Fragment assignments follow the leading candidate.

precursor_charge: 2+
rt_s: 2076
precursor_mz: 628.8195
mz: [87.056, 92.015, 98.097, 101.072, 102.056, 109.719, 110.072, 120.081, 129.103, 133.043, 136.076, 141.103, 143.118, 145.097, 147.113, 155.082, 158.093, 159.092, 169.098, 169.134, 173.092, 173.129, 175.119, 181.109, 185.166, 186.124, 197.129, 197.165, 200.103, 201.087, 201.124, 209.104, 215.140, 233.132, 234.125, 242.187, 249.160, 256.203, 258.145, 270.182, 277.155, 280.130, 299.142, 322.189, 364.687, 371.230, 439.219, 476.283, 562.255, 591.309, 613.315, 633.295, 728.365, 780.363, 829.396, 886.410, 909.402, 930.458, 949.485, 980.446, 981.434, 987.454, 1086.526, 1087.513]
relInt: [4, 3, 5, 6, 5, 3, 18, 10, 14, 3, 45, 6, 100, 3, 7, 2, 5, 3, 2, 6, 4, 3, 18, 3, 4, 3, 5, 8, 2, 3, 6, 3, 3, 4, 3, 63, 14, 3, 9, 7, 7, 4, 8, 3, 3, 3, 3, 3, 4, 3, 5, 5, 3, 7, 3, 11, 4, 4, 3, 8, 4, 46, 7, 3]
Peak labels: {"Q immonium": 101.072, "E immonium": 102.056, "F immonium": 120.081, "Y immonium": 136.076, "a1": 143.118, "y1-NH3": 158.093, "internal VT-CO": 173.129, "y1": 175.119, "internal VT": 201.124, "a2": 242.187, "internal VTG": 258.145, "b2": 270.182, "y2": 322.189, "b3": 371.230, "y4": 613.315, "y7": 886.410, "y8": 987.454, "y9": 1086.526}
Putative peptide: (cam)-LVTGSEYQFR, probability 90%
Chemical formula: C56H85N15O18 | Theoretical neutral mass: 1255.6197 Da | Bond coverage: 6 of 9

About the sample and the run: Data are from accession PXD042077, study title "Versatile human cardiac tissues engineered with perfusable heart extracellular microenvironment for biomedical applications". organism=Sus scrofa domesticus. Digestion protease: trypsin. Instrument = Q Exactive HF; fragmentation = HCD.